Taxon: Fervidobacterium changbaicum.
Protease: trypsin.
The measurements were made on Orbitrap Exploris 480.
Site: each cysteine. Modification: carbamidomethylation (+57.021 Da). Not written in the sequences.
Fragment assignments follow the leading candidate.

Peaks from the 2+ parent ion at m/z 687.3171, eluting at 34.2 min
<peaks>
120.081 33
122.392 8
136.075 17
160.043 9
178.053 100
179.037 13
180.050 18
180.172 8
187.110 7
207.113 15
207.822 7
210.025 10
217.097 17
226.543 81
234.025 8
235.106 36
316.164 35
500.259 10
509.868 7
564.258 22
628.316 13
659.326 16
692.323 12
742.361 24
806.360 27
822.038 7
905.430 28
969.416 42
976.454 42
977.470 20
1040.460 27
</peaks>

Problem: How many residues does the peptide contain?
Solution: 12 residues long.

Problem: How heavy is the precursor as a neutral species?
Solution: The expression (m/z − 1.00728) × 2 evaluates to 1372.620 Da.

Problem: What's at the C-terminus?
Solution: R = arginine.

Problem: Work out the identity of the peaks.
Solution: 969.416 y8, 235.106 b2, 316.164 b3-H2O, 120.081 immonium F, 905.430 y8-CH4SO, 1040.460 y9, 806.360 y7, 742.361 y7-CH4SO, 564.258 y5, 136.075 immonium Y, 217.097 b2-H2O, 207.113 a2, 628.316 y6-CH4SO, 692.323 y6, 500.259 y5-CH4SO

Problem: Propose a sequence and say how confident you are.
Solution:
  FSVAYNQGNM[+15.9949]AR (very strong, 99%)

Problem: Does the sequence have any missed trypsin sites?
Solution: Zero missed sites.

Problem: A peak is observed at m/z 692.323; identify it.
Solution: The ion observed at m/z 692.323 is y6. It represents the last 6 residues (QGNMAR), charge 1+.

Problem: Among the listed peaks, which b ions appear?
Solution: b2.